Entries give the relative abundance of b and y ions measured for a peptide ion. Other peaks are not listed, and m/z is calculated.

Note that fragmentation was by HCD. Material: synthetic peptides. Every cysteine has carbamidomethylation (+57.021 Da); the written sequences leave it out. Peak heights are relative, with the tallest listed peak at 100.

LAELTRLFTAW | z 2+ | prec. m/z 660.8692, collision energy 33
```text
185.128   59 "b2"
205.097   100 "y1"
276.134   42 "y2"
314.171   28 "b3"
342.706   3 "b6^2+"
377.182   4 "y3"
427.255   2 "b4"
523.306   2 "b9^2+"
524.250   1 "y4"
684.404   12 "b6"
793.436   8 "y6"
797.488   10 "b7"
894.483   26 "y7"
944.556   20 "b8"
1007.567   21 "y8"
1045.604   20 "b9"
1116.641   36 "b10"
1136.610   33 "y9"
1207.647   16 "y10"
```

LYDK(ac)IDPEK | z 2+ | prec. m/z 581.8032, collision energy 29
```text
147.113   10 "y1"
276.155   4 "y2"
277.155   16 "b2"
373.208   63 "y3"
386.216   1 "y6^2+"
392.182   4 "b3"
443.729   3 "y7^2+"
488.235   18 "y4"
525.261   15 "y8^2+"
562.287   11 "b4"
601.319   18 "y5"
675.371   3 "b5"
771.425   17 "y6"
790.398   6 "b6"
886.452   100 "y7"
887.451   18 "b7"
1016.494   1 "b8"
1049.515   29 "y8"
```

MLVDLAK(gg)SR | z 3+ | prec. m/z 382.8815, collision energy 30
```text
175.119   14 "y1"
245.132   46 "b2"
262.151   55 "y2"
288.167   8 "y4^2+"
344.200   4 "b3"
344.709   10 "y5^2+"
402.222   2 "y6^2+"
459.227   14 "b4"
504.289   85 "y3"
575.326   90 "y4"
688.410   47 "y5"
803.437   100 "y6"
902.505   7 "y7"
```

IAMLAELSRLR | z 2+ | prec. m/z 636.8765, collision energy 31
```text
175.119   100 "y1"
185.128   56 "b2"
288.203   14 "y2"
316.169   81 "b3"
322.714   16 "y5^2+"
422.754   6 "y7^2+"
429.253   12 "b4"
444.304   8 "y3"
479.296   21 "y8^2+"
500.290   25 "b5"
531.336   14 "y4"
544.816   51 "y9^2+"
580.334   43 "y10^2+"
644.420   23 "y5"
742.417   16 "b7"
773.463   18 "y6"
844.500   35 "y7"
957.584   17 "y8"
985.550   17 "b9"
1088.625   12 "y9"
1098.634   30 "b10"
```

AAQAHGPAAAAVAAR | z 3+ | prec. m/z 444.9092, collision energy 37
```text
143.081   38 "b2"
175.119   54 "y1"
208.634   5 "y4^2+"
246.156   21 "y2"
271.140   9 "b3"
317.159   4 "b7^2+"
317.193   98 "y3"
342.177   5 "b4"
352.677   8 "b8^2+"
388.196   4 "b9^2+"
399.235   8 "y9^2+"
416.262   91 "y4"
479.236   21 "b5"
487.299   100 "y5"
496.275   11 "y11^2+"
536.258   32 "b6"
558.336   53 "y6"
629.373   22 "y7"
633.310   23 "b7"
700.410   10 "y8"
704.347   51 "b8"
775.385   47 "b9"
797.463   30 "y9"
846.422   18 "b10"
854.484   45 "y10"
917.459   7 "b11"
991.543   5 "y11"
```

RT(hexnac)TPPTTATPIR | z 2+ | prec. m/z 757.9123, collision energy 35
```text
175.119   100 "y1"
385.256   29 "y3"
477.274   42 "y9^2+"
557.341   5 "y5"
562.283   6 "b3"
658.388   5 "y6"
856.489   15 "y8"
953.541   47 "y9"
1029.521   4 "b8"
1054.589   13 "y10"
1130.569   45 "b9"
1340.706   17 "b11"
1358.716   33 "y11"
```

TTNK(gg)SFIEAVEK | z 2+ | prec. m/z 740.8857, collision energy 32
```text
147.113   27 "y1"
203.103   13 "b2"
276.155   30 "y2"
375.224   19 "y3"
446.261   29 "y4"
559.283   17 "b4"
575.304   28 "y5"
582.817   13 "y9^2+"
639.838   15 "y10^2+"
688.388   26 "y6"
690.362   7 "y11^2+"
835.456   36 "y7"
922.488   100 "y8"
1164.626   20 "y9"
1278.669   15 "y10"
```

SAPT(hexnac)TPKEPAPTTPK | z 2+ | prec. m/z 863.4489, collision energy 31
```text
147.113   3 "y1"
244.166   74 "y2"
345.213   4 "y3"
533.301   10 "y10^2+"
543.314   19 "y5"
583.824   19 "y11^2+"
711.404   38 "y7"
784.414   9 "y13^2+"
840.446   9 "y8"
968.541   4 "y9"
1065.594   100 "y10"
1166.642   13 "y11"
1280.637   8 "b11"
```

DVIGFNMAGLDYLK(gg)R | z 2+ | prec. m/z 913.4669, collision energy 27
```text
175.119   17 "y1"
215.103   35 "b2"
328.187   11 "b3"
385.208   30 "b4"
417.257   11 "y2"
530.341   12 "y3"
532.277   14 "b5"
646.320   10 "b6"
647.832   7 "y10^2+"
693.404   23 "y4"
721.366   6 "y11^2+"
749.877   28 "y12^2+"
777.360   24 "b7"
806.419   45 "y13^2+"
808.431   35 "y5"
848.397   7 "b8"
921.515   17 "y6"
978.537   100 "y7"
1018.503   4 "b10"
1049.574   94 "y8"
1180.614   49 "y9"
1294.657   68 "y10"
1441.726   15 "y11"
1498.747   43 "y12"
1611.831   3 "y13"
```

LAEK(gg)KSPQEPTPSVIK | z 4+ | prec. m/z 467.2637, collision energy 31
```text
147.113   17 "y1"
185.128   30 "b2"
260.197   18 "y2"
272.179   44 "y5^2+"
314.171   5 "b3"
332.854   3 "b8^3+"
359.265   8 "y3"
371.229   11 "y7^2+"
375.868   3 "b9^3+"
386.222   3 "b6^2+"
408.219   2 "b10^3+"
434.748   4 "b7^2+"
441.902   2 "b11^3+"
446.297   22 "y4"
498.777   13 "b8^2+"
499.779   2 "y9^2+"
543.350   100 "y5"
548.306   1 "y10^2+"
556.309   6 "b4"
563.299   32 "b9^2+"
611.825   7 "b10^2+"
644.398   5 "y6"
662.349   5 "b11^2+"
684.404   4 "b5"
741.451   16 "y7"
771.436   6 "b6"
1125.590   2 "b9"
```

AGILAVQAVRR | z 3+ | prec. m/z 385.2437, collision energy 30
```text
129.066   33 "b2"
175.119   12 "y1"
242.150   8 "b3"
315.196   5 "y5^2+"
331.220   6 "y2"
355.234   65 "b4"
364.730   15 "y6^2+"
400.248   63 "y7^2+"
426.271   4 "b5"
430.288   100 "y3"
456.791   100 "y8^2+"
501.326   19 "y4"
513.333   16 "y9^2+"
541.843   37 "y10^2+"
629.384   51 "y5"
728.453   69 "y6"
799.490   2 "y7"
```

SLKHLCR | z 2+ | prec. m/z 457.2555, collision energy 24
```text
175.119   10 "y1"
201.123   9 "b2"
293.150   18 "y4^2+"
329.218   4 "b3"
335.150   9 "y2"
357.197   70 "y5^2+"
413.739   9 "y6^2+"
448.234   24 "y3"
466.277   3 "b4"
579.361   4 "b5"
585.293   100 "y4"
713.388   28 "y5"
739.392   3 "b6"
```

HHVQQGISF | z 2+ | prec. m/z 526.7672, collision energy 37
```text
166.086   100 "y1"
251.630   11 "b4^2+"
253.118   90 "y2"
275.125   73 "b2"
315.659   25 "b5^2+"
344.170   37 "b6^2+"
366.202   1 "y3"
374.194   33 "b3"
444.228   1 "b8^2+"
502.252   33 "b4"
551.282   2 "y5"
630.311   13 "b5"
687.332   72 "b6"
800.416   12 "b7"
887.448   2 "b8"
```

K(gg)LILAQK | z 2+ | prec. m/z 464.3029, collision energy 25
```text
147.113   25 "y1"
275.171   14 "y2"
327.221   2 "b5^2+"
346.208   37 "y3"
356.229   29 "b2"
459.293   58 "y4"
469.313   40 "b3"
572.377   100 "y5"
582.397   21 "b4"
653.434   21 "b5"
685.461   24 "y6"
781.493   23 "b6"
```